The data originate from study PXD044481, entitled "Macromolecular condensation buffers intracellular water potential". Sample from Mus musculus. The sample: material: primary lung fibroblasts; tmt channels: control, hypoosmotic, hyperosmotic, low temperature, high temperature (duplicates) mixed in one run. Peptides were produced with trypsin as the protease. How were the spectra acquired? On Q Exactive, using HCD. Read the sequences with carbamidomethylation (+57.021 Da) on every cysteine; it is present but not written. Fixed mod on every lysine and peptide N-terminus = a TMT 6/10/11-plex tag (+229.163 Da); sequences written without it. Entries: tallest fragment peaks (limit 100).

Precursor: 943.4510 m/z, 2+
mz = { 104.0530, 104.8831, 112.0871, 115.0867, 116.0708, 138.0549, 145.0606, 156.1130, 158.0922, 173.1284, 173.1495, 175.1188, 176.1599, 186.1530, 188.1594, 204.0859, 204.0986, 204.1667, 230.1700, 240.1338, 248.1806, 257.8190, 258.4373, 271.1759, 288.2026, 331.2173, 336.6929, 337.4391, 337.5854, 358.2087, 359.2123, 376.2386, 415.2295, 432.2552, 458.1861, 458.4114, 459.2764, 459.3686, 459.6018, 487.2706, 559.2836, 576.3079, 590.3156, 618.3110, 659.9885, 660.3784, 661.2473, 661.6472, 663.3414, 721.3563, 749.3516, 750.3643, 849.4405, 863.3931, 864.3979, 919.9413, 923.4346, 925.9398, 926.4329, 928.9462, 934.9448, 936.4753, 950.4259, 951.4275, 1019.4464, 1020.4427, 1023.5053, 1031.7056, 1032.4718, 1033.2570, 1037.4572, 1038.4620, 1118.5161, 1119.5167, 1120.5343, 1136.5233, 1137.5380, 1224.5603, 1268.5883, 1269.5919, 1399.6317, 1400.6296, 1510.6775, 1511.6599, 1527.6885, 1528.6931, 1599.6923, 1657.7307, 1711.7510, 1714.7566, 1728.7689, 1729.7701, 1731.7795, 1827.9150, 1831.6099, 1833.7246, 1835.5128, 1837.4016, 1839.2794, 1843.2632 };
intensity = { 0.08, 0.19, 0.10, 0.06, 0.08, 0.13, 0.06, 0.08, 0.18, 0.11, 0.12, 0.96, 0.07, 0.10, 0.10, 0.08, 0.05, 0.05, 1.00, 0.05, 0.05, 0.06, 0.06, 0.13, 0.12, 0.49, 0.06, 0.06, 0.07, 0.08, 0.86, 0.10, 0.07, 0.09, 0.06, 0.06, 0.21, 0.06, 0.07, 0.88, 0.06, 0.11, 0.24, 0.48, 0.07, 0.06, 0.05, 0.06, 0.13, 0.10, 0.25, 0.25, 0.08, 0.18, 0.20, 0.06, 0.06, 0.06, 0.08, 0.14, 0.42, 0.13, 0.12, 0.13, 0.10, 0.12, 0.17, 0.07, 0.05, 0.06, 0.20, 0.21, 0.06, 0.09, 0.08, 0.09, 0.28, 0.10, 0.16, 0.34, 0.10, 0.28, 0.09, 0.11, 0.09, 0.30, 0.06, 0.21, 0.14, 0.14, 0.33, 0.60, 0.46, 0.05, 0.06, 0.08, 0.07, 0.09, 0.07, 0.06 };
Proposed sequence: EQMMNSSVSSGSGSLR (prob. 99%)
Modified residues: only the fixed ones; Formula: C71[13C]4H129N22[15N]O29S2; Precursor error: +0.1 ppm; Explained intensity: 57%; Cleavages seen: 14 of 15; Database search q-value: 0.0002; Protein's organism: Mus musculus; Residues the ladder does not order: G11-S12
Explained peaks:
230.1700	cleaved tag
175.1188	y1
487.2706	b2
359.2123	b1
331.2173	a1
618.3110	b3
934.9448	p-NH3++
1137.5380	y12
749.3516	b4
590.3156	a3
459.2764	a2
1038.4620	b7 M+1
1037.4572	b7
158.0922	y1-NH3
863.3931	b5
1023.5053	y11
1268.5883	y13
663.3414	y7
936.4753	y10
271.1759	y2-NH3
951.4275	b6 M+1
950.4259	b6
1020.4427	b7-H2O M+1
288.2026	y2
576.3079	y6
1511.6599	b13
721.3563	a4
1019.4464	b7-H2O
1399.6317	y14
112.0871	immonium R-NH3
432.2552	y4
1527.6885	y15
1136.5233	b8
104.0530	immonium M
849.4405	y9
358.2087	y3-NH3
415.2295	y4-NH3
145.0606	SG internal
1118.5161	b8-H2O
559.2836	y6-NH3